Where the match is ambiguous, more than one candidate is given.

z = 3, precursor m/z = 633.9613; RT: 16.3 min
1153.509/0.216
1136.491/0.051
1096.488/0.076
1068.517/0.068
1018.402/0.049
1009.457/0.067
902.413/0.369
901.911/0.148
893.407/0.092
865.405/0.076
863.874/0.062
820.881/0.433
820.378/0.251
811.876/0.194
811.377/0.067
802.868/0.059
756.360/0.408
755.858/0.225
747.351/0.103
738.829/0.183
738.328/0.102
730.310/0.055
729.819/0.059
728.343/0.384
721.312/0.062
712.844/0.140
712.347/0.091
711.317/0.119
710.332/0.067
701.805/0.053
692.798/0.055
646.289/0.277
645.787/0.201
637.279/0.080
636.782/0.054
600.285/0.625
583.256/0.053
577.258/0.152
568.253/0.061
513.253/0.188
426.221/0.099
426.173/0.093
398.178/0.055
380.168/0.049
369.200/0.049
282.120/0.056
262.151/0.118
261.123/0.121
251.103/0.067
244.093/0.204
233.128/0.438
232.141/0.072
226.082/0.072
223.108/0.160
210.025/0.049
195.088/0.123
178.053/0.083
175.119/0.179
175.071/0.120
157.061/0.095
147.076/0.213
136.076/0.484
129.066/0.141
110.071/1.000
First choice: PYESGSGHSSGLGHRESR (0.90)
Modified residues: none
Molecular formula: C77H118N28O29
Theoretical neutral mass: 1898.8619 Da
Precursor error: +0.1 ppm
Intensity explained: 42%
Cleavages seen: 6 of 17
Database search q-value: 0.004
From protein: Hornerin (HRNR, Q86YZ3)
Species: Homo sapiens
Precursor neutral mass: 1898.862 Da
Stretches of unproven order: G5-E16
Peak identities: 110.071 [immonium H] | 136.076 [immonium Y] | 233.128 [a2+] | 820.881 [y16++ isotope] | 756.360 [y15++ isotope] | 820.378 [y16++] | 755.858 [y15++] | 175.119 [y1+] | 901.911 [y17++] | 712.844 [y14++ isotope] | 261.123 [b2+] | 262.151 [y2+] | 747.351 [y15-NH3++] | 712.347 [y14++] | 1068.517 [y10-NH3+] | 811.377 [y16-H2O++] | 282.120 [int SGH]

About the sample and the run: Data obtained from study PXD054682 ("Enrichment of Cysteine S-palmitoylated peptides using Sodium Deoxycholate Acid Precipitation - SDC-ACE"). The study covers Acyrthosiphon pisum and Mus musculus. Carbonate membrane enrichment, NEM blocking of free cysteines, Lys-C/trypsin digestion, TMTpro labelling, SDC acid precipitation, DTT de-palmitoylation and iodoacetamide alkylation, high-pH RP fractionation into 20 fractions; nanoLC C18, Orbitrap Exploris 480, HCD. Conditions of this sample: material: tissue membrane protein fraction (pooled TMT mix of six tissues); tmt channels: kidney, heart, brain, liver, brown adipose tissue, white adipose tissue (2 replicates each), tissue mixture; extract: SDC-ACE enriched de-palmitoylated peptides; method: TMTpro labelling, high pH RP fractionation, Orbitrap Exploris 480, HCD; fraction: high pH fraction 01. Digestion: trypsin. Spectra were acquired by HCD fragmentation.